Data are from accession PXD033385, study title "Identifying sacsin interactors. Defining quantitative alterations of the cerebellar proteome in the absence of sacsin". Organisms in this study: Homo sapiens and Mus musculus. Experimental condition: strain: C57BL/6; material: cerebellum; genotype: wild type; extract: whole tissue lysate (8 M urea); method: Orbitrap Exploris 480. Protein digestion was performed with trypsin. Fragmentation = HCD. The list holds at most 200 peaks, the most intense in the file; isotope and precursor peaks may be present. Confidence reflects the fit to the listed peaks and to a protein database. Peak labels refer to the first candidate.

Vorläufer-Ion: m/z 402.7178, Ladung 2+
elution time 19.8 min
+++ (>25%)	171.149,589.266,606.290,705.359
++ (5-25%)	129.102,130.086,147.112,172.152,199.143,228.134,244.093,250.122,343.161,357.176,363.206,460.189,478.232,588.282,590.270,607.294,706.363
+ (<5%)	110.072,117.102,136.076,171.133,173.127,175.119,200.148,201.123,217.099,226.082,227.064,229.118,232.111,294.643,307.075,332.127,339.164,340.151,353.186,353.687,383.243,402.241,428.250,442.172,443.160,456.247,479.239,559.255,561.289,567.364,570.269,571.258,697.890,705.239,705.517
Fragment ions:
- y(1) +K, 147.112
- y(2) +C, 250.122
- y(3) +L, 363.206
- y(4) +D, 478.232
- y(5) +Q, 606.290
- y(6) +V, 705.359
- y(6)^2, 353.186
- b(2) +VV, 199.143
- y(1)-18, 129.102
- y(1)-17, 130.086
- y(2)-18, 232.111
- y(5)-18, 588.282
- y(5)-17, 589.266
- y(5)-18^2, 294.643
- a(2), 171.149
- internal DL-28, 201.123
- internal LC, 217.099
- internal VQ, 228.134
- internal DL, 229.118
- internal QD, 244.093
- internal DLC, 332.127
- internal VQD, 343.161
- internal QDL, 357.176
- internal VQDL, 456.247
- internal QDLC, 460.189
- a(2) M+1, 172.152
- b(2) M+1, 200.148
- y(6)^2 M+1, 353.687
- y(4) M+1, 479.239
- y(5)-17 M+1, 590.270
- y(5) M+1, 607.294
- y(6) M+1, 706.363
Proposed peptide: VVQDLCK
Posterior probability: 99%
Molecular formula: C34H61N9O11S; Precursor mass error: -0.1 ppm; Explained intensity: 90%; Bonds covered: 6 of 6; Source protein: Electron transfer flavoprotein subunit alpha, mitochondrial (Etfa, Q99LC5); Organism: Mus musculus; Order not fixed by the main ion series: none